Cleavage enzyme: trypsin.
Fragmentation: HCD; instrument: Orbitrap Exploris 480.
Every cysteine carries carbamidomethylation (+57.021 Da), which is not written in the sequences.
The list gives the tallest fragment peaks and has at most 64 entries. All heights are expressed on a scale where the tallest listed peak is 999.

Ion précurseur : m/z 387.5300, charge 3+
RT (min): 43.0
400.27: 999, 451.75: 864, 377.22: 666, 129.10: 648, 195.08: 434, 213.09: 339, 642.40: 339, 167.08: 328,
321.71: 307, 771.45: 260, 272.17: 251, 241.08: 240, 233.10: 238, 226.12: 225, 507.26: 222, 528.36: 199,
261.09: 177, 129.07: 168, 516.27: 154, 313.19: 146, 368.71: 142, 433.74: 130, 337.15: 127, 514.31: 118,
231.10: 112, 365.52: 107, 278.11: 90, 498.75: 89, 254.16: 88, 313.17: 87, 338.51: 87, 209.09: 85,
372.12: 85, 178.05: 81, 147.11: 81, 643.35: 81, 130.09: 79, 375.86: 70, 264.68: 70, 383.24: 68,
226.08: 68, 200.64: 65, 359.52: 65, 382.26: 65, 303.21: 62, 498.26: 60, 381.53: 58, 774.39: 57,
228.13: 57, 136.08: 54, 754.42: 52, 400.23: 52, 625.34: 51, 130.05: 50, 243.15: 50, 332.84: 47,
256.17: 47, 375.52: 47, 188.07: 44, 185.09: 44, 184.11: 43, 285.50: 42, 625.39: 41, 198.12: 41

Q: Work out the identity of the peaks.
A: 147.11 = y1 +K | 303.21 = y2 +R | 400.27 = y3 +P | 200.64 = y3^2+ | 528.36 = y4 +K | 264.68 = y4^2+ | 642.40 = y5 +N | 321.71 = y5^2+ | 771.45 = y6 +E | 451.75 = y7^2+ +M | 516.27 = y8^2+ +E | 129.10 = y1-H2O | 130.09 = y1-NH3 | 382.26 = y3-H2O | 383.24 = y3-NH3 | 256.17 = y4-NH3^2+ | 313.19 = y5-NH3^2+ | 754.42 = y6-NH3 | 377.22 = y6-H2O^2+ | 507.26 = y8-H2O^2+ | 241.08 = b2-H2O | 372.12 = b3-H2O | 231.10 = a2 | 381.53 = precursor-H2O^3+ | 233.10 = int. EM-CO | 243.15 = int. NK | 254.16 = int. PR | 261.09 = int. EM

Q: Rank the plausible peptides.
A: EEMENKPRK, probability 99%

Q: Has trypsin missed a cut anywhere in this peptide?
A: Cleavage did not occur after R8; the total is 1.